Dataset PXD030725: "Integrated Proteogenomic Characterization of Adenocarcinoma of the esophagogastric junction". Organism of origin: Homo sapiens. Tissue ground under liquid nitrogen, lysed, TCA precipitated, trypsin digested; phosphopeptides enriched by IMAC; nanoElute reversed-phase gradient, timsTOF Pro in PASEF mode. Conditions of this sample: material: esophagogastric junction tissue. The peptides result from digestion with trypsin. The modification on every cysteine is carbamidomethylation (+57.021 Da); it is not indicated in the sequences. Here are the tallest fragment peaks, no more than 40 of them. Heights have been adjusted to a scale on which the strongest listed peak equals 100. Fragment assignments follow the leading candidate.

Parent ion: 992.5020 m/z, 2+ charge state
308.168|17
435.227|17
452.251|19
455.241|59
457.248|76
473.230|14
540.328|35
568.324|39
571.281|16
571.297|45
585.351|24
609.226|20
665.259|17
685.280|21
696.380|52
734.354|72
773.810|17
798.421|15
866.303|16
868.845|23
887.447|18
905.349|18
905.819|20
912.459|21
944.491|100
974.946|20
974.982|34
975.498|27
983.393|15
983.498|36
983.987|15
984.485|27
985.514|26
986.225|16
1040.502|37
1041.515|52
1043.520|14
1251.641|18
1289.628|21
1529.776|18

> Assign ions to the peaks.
{"b3": 308.168, "b4": 455.241, "y4": 457.248, "a5": 540.328, "b5": 568.324, "y5": 571.297, "b6": 696.380, "y6": 734.354, "b8": 912.459, "y8": 944.491, "parent-H2O++": 983.498, "parent-NH3++": 983.987, "parent-NH3++ isotope": 984.485, "b9": 1040.502, "y13": 1529.776}

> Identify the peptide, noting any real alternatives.
GHLFLQTDQPIYNPGQR
Confidence: secure, 99%

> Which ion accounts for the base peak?
Peak at m/z 944.491, assigned y8: the last 8 residues (PIYNPGQR), charge 1+.

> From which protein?
Complement C4-A (C4A, P0C0L4), residues 139 to 155 (other genes whose proteins hold it: 1).

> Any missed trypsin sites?
None present.